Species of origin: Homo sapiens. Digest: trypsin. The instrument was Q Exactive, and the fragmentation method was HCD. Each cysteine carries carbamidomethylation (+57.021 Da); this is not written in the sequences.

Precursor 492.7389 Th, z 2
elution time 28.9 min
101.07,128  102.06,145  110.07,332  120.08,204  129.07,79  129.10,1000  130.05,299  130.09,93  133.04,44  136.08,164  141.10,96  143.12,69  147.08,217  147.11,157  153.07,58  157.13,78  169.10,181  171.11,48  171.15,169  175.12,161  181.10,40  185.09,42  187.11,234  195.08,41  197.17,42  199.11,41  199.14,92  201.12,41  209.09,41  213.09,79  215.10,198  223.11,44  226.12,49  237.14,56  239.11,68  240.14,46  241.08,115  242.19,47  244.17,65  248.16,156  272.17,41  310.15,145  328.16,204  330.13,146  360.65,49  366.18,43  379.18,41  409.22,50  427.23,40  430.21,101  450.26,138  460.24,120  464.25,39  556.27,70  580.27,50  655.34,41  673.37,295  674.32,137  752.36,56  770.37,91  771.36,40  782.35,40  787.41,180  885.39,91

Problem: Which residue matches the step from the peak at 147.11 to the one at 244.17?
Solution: A gap of 97.06 fits proline (P), residue mass 97.05.

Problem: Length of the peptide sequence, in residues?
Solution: A total of 9 residues.

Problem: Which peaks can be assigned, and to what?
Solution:
* 147.11 = y1
* 244.17 = y2
* 655.34 = y6
* 770.37 = y7
* 885.39 = y8
* 215.10 = b2
* 330.13 = b3
* 129.10 = y1-H2O
* 130.09 = y1-NH3
* 752.36 = y7-H2O
* 187.11 = a2
* 101.07 = imm Q
* 102.06 = imm E

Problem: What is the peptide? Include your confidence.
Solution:
1. VDDEGPQPK - 99%

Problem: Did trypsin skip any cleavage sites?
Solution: No missed sites.